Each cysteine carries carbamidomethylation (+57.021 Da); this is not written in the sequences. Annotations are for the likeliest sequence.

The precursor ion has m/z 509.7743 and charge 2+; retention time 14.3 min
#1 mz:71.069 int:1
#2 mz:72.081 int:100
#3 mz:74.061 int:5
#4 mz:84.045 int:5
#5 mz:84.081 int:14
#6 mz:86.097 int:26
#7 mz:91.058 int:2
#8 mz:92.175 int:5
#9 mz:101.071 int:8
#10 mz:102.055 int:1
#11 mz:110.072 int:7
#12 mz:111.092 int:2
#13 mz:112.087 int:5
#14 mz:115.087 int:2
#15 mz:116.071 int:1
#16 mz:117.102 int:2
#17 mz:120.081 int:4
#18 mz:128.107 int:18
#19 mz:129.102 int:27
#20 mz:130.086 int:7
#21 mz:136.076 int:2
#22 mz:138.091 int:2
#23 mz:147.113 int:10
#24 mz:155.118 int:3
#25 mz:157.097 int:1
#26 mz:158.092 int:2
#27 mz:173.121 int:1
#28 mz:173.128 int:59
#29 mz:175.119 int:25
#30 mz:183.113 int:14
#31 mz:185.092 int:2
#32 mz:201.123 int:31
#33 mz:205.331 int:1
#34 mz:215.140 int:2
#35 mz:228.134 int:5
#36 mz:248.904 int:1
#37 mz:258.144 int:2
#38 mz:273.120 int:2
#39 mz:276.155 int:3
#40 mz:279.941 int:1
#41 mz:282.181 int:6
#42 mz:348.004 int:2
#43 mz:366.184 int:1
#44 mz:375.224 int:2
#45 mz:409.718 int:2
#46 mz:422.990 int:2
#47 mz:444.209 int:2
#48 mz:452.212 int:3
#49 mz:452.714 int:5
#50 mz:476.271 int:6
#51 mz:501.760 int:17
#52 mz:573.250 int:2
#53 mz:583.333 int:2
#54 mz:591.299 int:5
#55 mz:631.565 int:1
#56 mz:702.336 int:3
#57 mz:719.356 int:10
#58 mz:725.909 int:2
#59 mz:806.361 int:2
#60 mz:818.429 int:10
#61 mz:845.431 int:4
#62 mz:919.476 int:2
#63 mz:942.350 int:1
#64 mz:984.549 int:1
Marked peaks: [(147.11, "y(1) +K"), (276.16, "y(2) +E"), (375.22, "y(3) +V"), (476.27, "y(4) +T"), (591.30, "y(5) +D"), (719.36, "y(6) +Q"), (818.43, "y(7) +V"), (409.72, "y(7)(2+)"), (919.48, "y(8) +T"), (201.12, "b(2) +VT"), (129.10, "y(1)-H2O"), (130.09, "y(1)-NH3"), (258.14, "y(2)-H2O"), (702.34, "y(6)-NH3"), (183.11, "b(2)-H2O"), (282.18, "b(3)-H2O"), (173.13, "a(2)"), (228.13, "int VQ"), (444.21, "int TVQD"), (72.08, "imm. V"), (74.06, "imm. T"), (84.05, "imm. E-H2O"), (84.08, "imm. K-NH3"), (101.07, "imm. Q"), (102.06, "imm. E")]
Peptide: VTVQDTVEK [0.99]
Explained intensity: 67%
Bond coverage: 8 of 8
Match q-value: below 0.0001
Species: Aliivibrio salmonicida
Observed mass: 1017.534 Da
Order taken from the database: none

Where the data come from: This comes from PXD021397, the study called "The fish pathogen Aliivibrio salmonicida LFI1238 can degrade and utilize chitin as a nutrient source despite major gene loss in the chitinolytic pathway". Sample species: Aliivibrio salmonicida LFI1238. Recorded for this sample: strain: LFI1238; medium: minimal medium with 1% beta-chitin as sole carbon source; time: mid-exponential phase. The protein sample was treated with trypsin for digestion. Measured on Q Exactive (HCD).